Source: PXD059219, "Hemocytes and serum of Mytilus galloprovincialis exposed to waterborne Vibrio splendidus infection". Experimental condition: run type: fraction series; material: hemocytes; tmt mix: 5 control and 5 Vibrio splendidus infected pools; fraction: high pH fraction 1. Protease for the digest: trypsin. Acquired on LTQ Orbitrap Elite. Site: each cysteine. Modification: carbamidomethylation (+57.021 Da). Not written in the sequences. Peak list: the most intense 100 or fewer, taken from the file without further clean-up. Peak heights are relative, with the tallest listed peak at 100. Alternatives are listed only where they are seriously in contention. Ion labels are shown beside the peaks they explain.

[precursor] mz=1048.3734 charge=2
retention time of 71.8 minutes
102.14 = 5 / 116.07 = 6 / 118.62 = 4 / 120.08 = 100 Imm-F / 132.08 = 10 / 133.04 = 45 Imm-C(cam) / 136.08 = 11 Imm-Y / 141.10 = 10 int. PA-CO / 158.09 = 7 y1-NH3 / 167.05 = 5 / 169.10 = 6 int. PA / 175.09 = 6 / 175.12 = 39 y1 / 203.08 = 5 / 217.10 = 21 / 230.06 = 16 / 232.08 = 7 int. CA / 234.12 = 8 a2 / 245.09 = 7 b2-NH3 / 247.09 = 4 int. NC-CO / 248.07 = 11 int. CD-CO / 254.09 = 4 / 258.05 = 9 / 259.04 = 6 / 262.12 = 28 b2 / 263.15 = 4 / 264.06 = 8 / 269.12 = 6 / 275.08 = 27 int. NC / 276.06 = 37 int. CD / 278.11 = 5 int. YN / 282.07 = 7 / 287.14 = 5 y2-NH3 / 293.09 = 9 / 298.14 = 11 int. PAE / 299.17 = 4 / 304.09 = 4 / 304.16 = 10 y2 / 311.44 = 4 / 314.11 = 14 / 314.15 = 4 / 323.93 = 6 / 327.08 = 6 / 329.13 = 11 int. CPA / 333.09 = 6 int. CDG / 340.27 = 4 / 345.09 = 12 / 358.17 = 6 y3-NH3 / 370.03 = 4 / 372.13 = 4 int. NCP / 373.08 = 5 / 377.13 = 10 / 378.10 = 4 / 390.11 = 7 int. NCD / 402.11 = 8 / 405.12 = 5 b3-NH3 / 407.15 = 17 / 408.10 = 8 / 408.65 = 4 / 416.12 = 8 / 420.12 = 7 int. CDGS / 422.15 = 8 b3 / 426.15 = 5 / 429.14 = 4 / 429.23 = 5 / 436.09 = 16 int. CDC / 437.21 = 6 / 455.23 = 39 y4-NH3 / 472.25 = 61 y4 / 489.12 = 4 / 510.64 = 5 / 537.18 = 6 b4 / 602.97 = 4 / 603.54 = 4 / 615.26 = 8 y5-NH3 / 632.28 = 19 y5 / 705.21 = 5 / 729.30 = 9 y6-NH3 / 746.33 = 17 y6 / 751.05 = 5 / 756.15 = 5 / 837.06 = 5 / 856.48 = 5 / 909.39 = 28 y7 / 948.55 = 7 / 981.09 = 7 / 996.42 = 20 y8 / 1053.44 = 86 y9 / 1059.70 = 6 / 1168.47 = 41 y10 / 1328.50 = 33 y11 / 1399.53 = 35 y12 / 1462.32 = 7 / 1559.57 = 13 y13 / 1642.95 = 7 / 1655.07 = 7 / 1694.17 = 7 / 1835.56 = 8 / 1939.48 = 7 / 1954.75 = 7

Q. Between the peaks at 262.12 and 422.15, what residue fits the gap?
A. The gap amounts to 160.03; the matching residue is cysteine (C) with carbamidomethylation at residue mass 160.03.

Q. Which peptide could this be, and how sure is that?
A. FNCDCACDGSYNCPAER
Match confidence: 0.99

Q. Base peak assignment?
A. At m/z 120.08: Imm-F, corresponding to the immonium ion of phenylalanine.